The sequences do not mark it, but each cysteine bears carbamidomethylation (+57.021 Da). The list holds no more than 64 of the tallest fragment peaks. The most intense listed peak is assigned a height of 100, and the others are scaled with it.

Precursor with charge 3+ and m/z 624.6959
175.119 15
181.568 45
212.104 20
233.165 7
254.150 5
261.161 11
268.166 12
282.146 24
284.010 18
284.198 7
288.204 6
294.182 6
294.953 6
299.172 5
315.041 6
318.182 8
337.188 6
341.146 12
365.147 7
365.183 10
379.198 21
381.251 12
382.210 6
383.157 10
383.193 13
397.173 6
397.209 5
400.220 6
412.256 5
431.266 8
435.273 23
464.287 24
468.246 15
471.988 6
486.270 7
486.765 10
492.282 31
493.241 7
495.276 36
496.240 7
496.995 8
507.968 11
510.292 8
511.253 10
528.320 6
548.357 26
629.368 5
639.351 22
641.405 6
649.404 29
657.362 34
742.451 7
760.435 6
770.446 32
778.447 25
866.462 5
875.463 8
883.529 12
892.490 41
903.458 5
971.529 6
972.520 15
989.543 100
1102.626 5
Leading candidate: EPIGIFILPNETLFIR
Probability: 99%
Competing matches: n/a
PTMs: none
Molecular formula: C90H142N20O23
Calculated mass: 1871.0557 Da
Explained intensity: 70%
Species: Saccharomyces cerevisiae
Measured neutral mass: 1871.066 Da
Stretches of unproven order: E1-G4
Fragment ions:
175.119 15 y1
181.568 45 n/a
212.104 20 int PN
233.165 7 int IF-CO
254.150 5 n/a
261.161 11 int IF
268.166 12 int PIG
282.146 24 n/a
284.010 18 n/a
284.198 7 int IGI
288.204 6 y2
294.182 6 n/a
294.953 6 n/a
299.172 5 n/a
315.041 6 n/a
318.182 8 int GIF
337.188 6 n/a
341.146 12 int PNE
365.147 7 n/a
365.183 10 n/a
379.198 21 b4-H2O
381.251 12 int PIGI
382.210 6 n/a
383.157 10 n/a
383.193 13 n/a
397.173 6 n/a
397.209 5 b4
400.220 6 n/a
412.256 5 n/a
431.266 8 int IGIF
435.273 23 y3
464.287 24 n/a
468.246 15 n/a
471.988 6 n/a
486.270 7 y8-H2O²⁺
486.765 10 y8-NH3²⁺
492.282 31 b5-H2O
493.241 7 n/a
495.276 36 y8²⁺
496.240 7 n/a
496.995 8 n/a
507.968 11 n/a
510.292 8 b5
511.253 10 n/a
528.320 6 int PIGIF
548.357 26 y4
629.368 5 a6
639.351 22 b6-H2O
641.405 6 int PIGIFI
649.404 29 y5
657.362 34 b6
742.451 7 a7
760.435 6 y6-H2O
770.446 32 b7
778.447 25 y6
866.462 5 n/a
875.463 8 y7-NH3
883.529 12 b8
892.490 41 y7
903.458 5 n/a
971.529 6 y8-H2O
972.520 15 y8-NH3
989.543 100 y8
1102.626 5 y9

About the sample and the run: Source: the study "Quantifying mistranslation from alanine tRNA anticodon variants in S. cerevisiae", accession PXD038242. The biological source of the sample is Saccharomyces cerevisiae. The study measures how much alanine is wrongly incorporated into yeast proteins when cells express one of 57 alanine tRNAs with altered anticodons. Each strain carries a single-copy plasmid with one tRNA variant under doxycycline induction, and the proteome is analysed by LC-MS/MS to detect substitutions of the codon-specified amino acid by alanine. The sample: material: cells; medium: medium lacking leucine and uracil. The digestion used trypsin. MS/MS on Orbitrap Eclipse, fragmentation by HCD.